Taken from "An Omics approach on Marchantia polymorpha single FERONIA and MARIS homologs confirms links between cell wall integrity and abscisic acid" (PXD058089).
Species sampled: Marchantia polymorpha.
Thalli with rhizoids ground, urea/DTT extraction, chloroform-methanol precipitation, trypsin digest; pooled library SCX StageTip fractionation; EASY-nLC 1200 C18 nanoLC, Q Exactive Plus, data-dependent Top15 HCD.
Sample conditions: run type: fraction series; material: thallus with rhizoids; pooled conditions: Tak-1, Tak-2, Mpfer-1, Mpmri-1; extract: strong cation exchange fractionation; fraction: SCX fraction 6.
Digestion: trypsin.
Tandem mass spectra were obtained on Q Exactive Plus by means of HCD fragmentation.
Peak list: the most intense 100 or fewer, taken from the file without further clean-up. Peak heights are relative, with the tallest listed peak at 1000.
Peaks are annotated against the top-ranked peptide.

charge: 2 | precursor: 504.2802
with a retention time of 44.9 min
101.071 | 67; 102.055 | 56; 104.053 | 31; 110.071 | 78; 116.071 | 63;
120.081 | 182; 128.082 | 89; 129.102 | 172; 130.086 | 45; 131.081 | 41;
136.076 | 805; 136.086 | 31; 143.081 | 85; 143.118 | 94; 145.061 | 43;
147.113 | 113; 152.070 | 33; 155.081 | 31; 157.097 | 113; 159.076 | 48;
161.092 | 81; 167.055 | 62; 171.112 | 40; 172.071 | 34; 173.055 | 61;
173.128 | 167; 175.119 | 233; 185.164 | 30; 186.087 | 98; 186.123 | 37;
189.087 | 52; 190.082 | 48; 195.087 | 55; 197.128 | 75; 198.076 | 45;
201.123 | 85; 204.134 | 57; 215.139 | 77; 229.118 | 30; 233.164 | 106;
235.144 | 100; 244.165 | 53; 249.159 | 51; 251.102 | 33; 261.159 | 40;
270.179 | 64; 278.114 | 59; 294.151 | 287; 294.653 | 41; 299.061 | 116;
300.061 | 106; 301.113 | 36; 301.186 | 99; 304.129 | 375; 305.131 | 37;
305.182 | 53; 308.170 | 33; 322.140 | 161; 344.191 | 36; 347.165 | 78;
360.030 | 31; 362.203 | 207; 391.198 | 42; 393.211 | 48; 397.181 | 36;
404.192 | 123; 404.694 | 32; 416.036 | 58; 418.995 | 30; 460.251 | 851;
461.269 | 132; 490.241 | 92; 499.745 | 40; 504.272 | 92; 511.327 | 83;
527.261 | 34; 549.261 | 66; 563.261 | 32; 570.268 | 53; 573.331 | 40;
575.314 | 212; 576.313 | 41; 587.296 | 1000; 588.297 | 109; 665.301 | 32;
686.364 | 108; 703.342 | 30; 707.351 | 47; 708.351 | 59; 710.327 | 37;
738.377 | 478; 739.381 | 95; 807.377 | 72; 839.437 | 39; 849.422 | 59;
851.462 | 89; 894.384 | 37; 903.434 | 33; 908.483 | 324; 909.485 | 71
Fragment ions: y_1 = 147.11 | y_2 = 204.13 | y_3 = 305.18 | y_4 = 362.20 | y_5 = 461.27 | y_6 = 575.31 | y_7 = 738.38 | y_8 = 851.46 | y_9 = 908.48 | b_2 = 157.10 | b_3 = 270.18 | y_1-NH3 = 130.09 | y_2-H2O = 186.12 | y_4-H2O = 344.19 | a_2 = 129.10 | internal IYN = 391.20 | imm Y = 136.08 | y_6 isotope = 576.31 | y_7 isotope = 739.38 | y_9 isotope = 909.49
First choice: VGIYNVGTGK (99%)
Matched intensity: 30%
Neutral mass: 1006.546 Da